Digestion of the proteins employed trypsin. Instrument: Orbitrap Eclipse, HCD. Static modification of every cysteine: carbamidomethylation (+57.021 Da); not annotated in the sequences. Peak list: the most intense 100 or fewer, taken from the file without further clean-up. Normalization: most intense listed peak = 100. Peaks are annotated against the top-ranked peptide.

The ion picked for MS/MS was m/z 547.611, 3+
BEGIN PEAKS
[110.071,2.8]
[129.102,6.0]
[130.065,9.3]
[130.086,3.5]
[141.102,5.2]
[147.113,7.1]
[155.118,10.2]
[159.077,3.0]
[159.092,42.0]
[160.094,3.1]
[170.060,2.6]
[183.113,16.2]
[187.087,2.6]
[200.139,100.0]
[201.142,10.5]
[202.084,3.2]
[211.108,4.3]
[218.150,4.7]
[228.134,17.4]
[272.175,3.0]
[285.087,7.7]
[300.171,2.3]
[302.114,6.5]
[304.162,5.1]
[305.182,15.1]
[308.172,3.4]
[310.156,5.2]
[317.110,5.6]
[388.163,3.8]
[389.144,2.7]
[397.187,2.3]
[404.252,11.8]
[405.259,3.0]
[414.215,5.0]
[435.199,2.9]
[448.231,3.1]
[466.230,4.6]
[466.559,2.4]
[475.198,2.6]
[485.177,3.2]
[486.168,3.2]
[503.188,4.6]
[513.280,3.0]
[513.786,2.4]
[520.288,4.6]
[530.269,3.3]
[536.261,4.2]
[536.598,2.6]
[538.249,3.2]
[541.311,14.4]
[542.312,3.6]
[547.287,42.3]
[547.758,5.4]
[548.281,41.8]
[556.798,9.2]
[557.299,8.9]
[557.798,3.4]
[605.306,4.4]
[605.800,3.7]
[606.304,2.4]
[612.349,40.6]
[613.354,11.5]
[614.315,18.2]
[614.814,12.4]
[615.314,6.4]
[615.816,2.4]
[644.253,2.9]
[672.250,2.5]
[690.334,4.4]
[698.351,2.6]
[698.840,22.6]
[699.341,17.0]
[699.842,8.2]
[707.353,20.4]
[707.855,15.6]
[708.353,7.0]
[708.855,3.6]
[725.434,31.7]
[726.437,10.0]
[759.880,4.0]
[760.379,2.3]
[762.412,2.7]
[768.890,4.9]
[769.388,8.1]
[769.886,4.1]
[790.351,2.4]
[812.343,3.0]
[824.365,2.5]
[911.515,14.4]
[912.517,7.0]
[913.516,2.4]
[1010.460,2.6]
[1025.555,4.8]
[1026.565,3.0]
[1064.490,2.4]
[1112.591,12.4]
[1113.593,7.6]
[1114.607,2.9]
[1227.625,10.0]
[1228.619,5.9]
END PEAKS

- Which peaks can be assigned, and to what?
  - 147.113: y1+
- 218.150: y2+
- 305.182: y3+
- 404.252: y4+
- 541.311: y5+
- 612.349: y6+
- 725.434: y7+
- 911.515: y8+
- 1025.555: y9+
- 513.280: y9++
- 1112.591: y10+
- 556.798: y10++
- 1227.625: y11+
- 614.315: y11++
- 707.353: y12++
- 228.134: b2+
- 414.215: b3+
- 129.102: y1-H2O+
- 130.086: y1-NH3+
- 605.306: y11-H2O++
- 605.800: y11-NH3++
- 698.351: y12-H2O++
- 698.840: y12-NH3++
- 211.108: b2-NH3+
- 397.187: b3-NH3+
- 200.139: a2+
- 159.077: internal-SA
- 202.084: internal-SN
- 272.175: internal-LW-CO
- 300.171: internal-LW
- 302.114: internal-WD
- 308.172: internal-AHV
- 317.110: internal-DSN
- 388.163: internal-SNW
- 389.144: internal-WDS
- 503.188: internal-WDSN
- 110.071: H immonium
- 159.092: W immonium
- 160.094: W immonium isotope
- 201.142: a2+ isotope
- 405.259: y4+ isotope
- 513.786: y9++ isotope
- 542.312: y5+ isotope
- 557.299: y10++ isotope
- 557.798: y10++ 2nd isotope
- 606.304: y11-NH3++ isotope
- 613.354: y6+ isotope
- 614.814: y11++ isotope
- 615.314: y11++ 2nd isotope
- 615.816: y11++ 3rd isotope
- 699.341: y12-NH3++ isotope
- 699.842: y12-NH3++ 2nd isotope
- 707.855: y12++ isotope
- 708.353: y12++ 2nd isotope
- 708.855: y12++ 3rd isotope
- 726.437: y7+ isotope
- 912.517: y8+ isotope
- 913.516: y8+ 2nd isotope
- 1026.565: y9+ isotope
- 1113.593: y10+ isotope
- 1228.619: y11+ isotope

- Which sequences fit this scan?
  NLWDSNWIAHVSAK
Match confidence: firm

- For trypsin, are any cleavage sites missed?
  It has none.

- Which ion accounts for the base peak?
  The m/z 200.139 peak is a2+, meaning the first 2 residues (NL), charge 1+, minus CO.

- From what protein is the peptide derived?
  Programmed cell death 6interacting proteinlike [Bombus terrestris] (A0A0K2T5I2), residues 232 to 245.